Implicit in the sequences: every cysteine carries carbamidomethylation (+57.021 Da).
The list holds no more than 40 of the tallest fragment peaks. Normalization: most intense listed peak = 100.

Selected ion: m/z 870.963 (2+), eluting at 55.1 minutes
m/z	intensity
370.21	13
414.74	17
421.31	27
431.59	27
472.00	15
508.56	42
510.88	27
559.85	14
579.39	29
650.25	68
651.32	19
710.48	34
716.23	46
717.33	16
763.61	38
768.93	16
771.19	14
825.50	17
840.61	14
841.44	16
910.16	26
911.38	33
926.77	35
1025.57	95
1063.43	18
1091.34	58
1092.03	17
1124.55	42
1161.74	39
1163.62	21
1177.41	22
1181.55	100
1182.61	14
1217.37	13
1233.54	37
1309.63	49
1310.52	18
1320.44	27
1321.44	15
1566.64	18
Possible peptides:
#1 FGVQQGVDFIAASFVR (prob. 0.99)
Mods: none
Chemical formula: C81H121N21O22
Intensity explained: 69%
Cleavages seen: 12 of 15
Organism: Trichococcus patagoniensis
Neutral mass: 1739.911 Da
Assigned peaks: 421.31 = y3, 579.39 = y5, 650.25 = y6, 651.32 = y6+i, 710.48 = y13-18(2+), 716.23 = b7, 717.33 = b7+i, 763.61 = y7, 768.93 = y14(2+), 910.16 = y8, 1025.57 = y9, 1063.43 = a10, 1091.34 = b10, 1124.55 = y10, 1163.62 = y11-18, 1181.55 = y11, 1182.61 = y11+i, 1233.54 = b12, 1309.63 = y12, 1310.52 = y12+i, 1320.44 = b13, 1321.44 = b13+i, 1566.64 = b15

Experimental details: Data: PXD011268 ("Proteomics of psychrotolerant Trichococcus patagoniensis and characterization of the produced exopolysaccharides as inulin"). The specimen is from Trichococcus patagoniensis. Experimental condition: strain: DSM 18806T; material: cells; treatment: growth at 30 °C; extract: French press lysate, in-gel tryptic digest; fraction: gel slice b. Peptides were produced with trypsin as the protease. Peptides were fragmented with CID and the spectra were recorded on LTQ Orbitrap. Low-resolution MS/MS; allow 0.5 m/z on fragment masses.